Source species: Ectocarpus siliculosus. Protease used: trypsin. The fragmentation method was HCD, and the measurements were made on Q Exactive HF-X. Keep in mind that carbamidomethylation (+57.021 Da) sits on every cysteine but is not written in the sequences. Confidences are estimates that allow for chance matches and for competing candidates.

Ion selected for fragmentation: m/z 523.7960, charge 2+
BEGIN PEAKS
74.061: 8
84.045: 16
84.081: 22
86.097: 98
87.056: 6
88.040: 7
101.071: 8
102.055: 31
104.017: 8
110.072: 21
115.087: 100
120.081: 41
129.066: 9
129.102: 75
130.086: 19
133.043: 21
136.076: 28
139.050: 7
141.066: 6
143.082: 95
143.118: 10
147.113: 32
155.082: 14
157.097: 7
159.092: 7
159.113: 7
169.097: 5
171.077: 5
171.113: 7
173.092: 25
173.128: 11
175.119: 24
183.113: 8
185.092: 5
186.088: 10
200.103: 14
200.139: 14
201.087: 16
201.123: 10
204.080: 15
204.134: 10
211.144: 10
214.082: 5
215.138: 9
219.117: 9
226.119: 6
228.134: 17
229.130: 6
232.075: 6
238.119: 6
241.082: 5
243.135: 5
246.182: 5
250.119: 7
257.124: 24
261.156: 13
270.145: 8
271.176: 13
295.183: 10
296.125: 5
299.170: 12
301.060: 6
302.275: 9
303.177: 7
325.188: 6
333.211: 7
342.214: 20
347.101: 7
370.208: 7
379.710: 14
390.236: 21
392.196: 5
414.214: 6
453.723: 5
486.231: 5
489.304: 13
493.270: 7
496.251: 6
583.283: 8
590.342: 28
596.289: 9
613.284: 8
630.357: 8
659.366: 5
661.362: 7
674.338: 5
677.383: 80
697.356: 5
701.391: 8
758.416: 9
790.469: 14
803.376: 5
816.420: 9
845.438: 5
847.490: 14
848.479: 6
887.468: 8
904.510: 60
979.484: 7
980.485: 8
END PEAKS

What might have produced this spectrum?
* AAGGLSTVGSVK (confidence 99%)

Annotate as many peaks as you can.
115.087	a2
86.097	imm(L/I)
143.082	b2
677.383	y7
129.102	y1-H2O
904.510	y10
147.113	y1
257.124	b4
84.081	imm(K-NH3)
390.236	y4
342.214	a5
130.086	y1-NH3
228.134	int. GGL
200.103	b3
790.469	y8
847.490	y9
489.304	y5
299.170	int. AGGL
173.128	int. LS-CO
143.118	int. GL-CO
201.123	int. LS
186.088	int. AGG
129.066	int. AG
101.071	int. AG-CO
183.113	int. LS-H2O
74.061	imm(T)
370.208	b5
171.113	int. GL
157.097	int. VG
333.211	y3
229.130	a4
659.366	y7-H2O
246.182	y2

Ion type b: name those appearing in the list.
b2, b3, b4 and b5.

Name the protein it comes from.
Uncharacterized protein (Esi_0293_0017, D8LKD4), residues 159 to 170.